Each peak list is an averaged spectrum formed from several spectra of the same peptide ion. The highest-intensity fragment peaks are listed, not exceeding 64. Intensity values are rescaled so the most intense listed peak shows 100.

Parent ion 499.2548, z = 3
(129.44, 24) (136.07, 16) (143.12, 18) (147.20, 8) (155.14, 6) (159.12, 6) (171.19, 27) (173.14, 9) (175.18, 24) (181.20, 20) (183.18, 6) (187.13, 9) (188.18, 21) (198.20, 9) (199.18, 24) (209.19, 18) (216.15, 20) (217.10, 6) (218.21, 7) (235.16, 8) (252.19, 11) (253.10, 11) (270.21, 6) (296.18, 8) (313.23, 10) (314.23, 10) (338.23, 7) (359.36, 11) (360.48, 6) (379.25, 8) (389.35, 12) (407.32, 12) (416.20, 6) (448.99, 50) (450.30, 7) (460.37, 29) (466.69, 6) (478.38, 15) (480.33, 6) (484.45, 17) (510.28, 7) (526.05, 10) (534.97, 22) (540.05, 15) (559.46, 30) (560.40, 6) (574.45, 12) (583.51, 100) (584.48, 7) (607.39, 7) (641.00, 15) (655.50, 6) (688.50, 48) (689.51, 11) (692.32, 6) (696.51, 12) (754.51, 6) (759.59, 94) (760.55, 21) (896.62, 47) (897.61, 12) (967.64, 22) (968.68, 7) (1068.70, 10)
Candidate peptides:
#1 NTDPTAHAEVTAIR - 0.99
Modified residues: none
Calculated monoisotopic mass: 1494.7427 Da
Matched intensity: 66%
Backbone bonds with an ion: 11 of 13
Annotation: [(583.51, "y11^2"), (759.59, "y7"), (448.99, "y8^2"), (688.50, "y6"), (896.62, "y8"), (559.46, "y5"), (460.37, "y4"), (199.18, "b2-NH3"), (175.18, "y1"), (967.64, "y9"), (534.97, "y10^2"), (188.18, "a2"), (760.55, "y7 iso1"), (216.15, "b2"), (484.45, "y9^2"), (641.00, "y12^2"), (574.45, "y11-H2O^2"), (897.61, "y8 iso1"), (389.35, "y11^3"), (359.36, "y3"), (689.51, "y6 iso1"), (1068.70, "y10"), (314.23, "b3-NH3"), (313.23, "b3-H2O"), (526.05, "y10-H2O^2"), (198.20, "b2-H2O"), (968.68, "y9 iso1"), (270.21, "y2-H2O")]

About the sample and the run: Organism of origin: Zea mays. Fragmentation type: HCD. The fragment scans are low resolution (about ±0.5 m/z).